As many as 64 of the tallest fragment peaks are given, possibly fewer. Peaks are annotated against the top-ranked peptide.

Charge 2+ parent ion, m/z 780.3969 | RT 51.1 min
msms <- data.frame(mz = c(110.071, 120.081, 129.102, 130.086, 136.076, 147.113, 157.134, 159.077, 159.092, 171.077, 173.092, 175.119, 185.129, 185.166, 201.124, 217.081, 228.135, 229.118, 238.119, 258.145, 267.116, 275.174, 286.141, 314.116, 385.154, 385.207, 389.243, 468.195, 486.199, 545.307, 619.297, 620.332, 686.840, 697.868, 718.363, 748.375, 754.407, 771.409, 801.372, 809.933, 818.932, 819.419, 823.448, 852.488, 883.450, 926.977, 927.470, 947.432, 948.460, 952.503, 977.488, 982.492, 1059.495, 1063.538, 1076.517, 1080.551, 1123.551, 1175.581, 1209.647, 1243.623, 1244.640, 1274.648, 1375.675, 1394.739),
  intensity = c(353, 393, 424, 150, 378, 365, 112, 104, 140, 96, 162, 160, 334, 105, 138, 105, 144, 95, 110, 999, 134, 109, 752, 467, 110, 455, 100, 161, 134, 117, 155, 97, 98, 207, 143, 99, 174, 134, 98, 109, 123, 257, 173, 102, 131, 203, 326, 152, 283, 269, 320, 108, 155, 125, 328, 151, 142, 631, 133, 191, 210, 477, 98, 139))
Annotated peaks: 147.113 is y1 +K, 619.297 is y5, 718.363 is y6 +V, 819.419 is y7 +T, 948.460 is y8 +E, 1076.517 is y9 +Q, 1175.581 is y10 +V, 1274.648 is y11 +V, 286.141 is b2 +[Carbamidomethyl]-DL, 385.207 is b3 +V, 129.102 is y1-H2O, 130.086 is y1-NH3, 1059.495 is y9-NH3, 258.145 is a2
Candidate: [Carbamidomethyl]-DLVVQETVEDIDK
P(correct): 60%
Next best: D[Carbamidomethyl]LVVQETVEDIDK, 10%
Observed mass: 1558.779 Da

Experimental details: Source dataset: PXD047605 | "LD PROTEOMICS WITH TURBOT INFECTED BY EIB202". Taxonomy: Scophthalmus maximus. Conditions of this sample: material: liver lipid droplets; time: 48 hours post-injection; treatment: PBS injection (control). Digestion enzyme: trypsin. The spectra come from Q Exactive HF, and fragmentation was by HCD.